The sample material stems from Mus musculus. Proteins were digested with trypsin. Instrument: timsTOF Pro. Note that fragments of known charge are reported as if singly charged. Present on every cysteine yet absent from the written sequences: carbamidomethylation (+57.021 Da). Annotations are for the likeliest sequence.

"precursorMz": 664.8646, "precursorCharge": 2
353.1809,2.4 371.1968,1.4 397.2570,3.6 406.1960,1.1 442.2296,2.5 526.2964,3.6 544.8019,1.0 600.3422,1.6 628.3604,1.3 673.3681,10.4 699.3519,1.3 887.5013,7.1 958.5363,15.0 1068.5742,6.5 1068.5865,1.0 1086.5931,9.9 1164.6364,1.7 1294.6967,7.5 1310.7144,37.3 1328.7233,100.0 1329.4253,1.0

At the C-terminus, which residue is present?
K, that is, lysine.

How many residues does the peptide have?
Length: 10 residues.

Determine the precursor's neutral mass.
Neutral mass = 2 × (m/z − 1.00728) = 1327.715 Da.

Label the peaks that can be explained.
y3 +HLK at 397.26 | y4 +E at 526.30 | y5 +F at 673.37 | y6 +K(+86.04) at 887.50 | y7 +A at 958.54 | y8 +Q at 1086.59 | y9++ +L at 600.34 | b3 +ELQ at 371.20 | b4 +A at 442.23 | y8-H2O at 1068.59 | b3-H2O at 353.18 | p at 1328.72

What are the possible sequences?
ELQAK(+86.04)FEHLK
Probability correct: 90%

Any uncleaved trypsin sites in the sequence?
It has none.

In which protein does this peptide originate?
Septin-10 (Septin10, Q8C650), residues 360 to 369.

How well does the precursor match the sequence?
Computed m/z 664.8641, giving +0.8 ppm error.